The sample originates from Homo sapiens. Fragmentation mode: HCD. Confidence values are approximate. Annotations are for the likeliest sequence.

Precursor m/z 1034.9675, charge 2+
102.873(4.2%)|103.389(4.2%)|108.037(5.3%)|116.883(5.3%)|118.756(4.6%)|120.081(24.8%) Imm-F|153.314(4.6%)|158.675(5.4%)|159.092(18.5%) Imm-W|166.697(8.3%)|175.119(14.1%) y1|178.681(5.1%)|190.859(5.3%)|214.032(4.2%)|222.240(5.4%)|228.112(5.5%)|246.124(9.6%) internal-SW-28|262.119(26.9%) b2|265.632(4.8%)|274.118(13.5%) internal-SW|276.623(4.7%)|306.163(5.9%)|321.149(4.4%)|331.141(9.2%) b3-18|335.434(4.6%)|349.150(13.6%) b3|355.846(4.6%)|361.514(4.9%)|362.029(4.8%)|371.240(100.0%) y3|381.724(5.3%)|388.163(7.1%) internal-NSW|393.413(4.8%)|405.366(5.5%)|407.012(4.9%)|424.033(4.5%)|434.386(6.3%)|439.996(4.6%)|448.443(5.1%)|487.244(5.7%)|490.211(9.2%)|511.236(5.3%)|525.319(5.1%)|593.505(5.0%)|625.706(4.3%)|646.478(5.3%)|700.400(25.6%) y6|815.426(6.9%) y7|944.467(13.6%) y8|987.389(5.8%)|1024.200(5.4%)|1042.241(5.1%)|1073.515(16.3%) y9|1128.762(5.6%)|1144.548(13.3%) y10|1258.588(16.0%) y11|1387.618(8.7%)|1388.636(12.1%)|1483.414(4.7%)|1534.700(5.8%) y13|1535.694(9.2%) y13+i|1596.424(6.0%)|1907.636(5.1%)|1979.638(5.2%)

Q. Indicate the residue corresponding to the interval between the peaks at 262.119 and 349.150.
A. The interval measures 87.031 and matches serine (S), residue mass 87.032.

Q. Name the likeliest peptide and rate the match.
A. {"FNSWFENAEEDLTDPVR": "99%"}

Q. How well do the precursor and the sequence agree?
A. Error in ppm: +1.5 (calculated m/z 1034.9660).

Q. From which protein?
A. Spectrin alpha chain, non-erythrocytic 1 (SPTAN1, Q13813), residues 2103 to 2119.